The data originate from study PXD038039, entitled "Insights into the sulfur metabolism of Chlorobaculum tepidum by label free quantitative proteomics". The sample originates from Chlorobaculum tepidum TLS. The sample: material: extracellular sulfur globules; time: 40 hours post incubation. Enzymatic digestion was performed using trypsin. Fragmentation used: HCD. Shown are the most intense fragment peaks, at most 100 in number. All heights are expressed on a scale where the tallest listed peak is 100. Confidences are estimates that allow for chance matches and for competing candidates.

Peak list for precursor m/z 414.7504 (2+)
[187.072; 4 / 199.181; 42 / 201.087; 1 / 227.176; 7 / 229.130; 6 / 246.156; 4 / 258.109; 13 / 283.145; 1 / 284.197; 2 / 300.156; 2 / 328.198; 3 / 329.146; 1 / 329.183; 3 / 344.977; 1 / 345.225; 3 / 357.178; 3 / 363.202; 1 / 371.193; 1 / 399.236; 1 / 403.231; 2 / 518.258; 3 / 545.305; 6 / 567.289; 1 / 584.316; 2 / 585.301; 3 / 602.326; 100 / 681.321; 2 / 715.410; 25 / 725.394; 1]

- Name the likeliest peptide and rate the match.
  LLGEAVAR
Confidence: 0.99

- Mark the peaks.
  187.072 -> int(GE) | 199.181 -> a2 | 201.087 -> int(EA) | 227.176 -> b2 | 229.130 -> y2-NH3 | 246.156 -> y2 | 258.109 -> int(GEA) | 284.197 -> b3 | 300.156 -> int(LGE) | 328.198 -> y3-NH3 | 345.225 -> y3 | 357.178 -> int(GEAV) | 371.193 -> int(LGEA) | 399.236 -> y4-NH3 | 545.305 -> y5 | 584.316 -> y6-H2O | 585.301 -> y6-NH3 | 602.326 -> y6 | 715.410 -> y7

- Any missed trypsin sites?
  No site was missed.

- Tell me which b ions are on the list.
  b2 and b3.

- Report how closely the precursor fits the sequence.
  The deviation from the calculated m/z of 414.7505 is -0.3 ppm.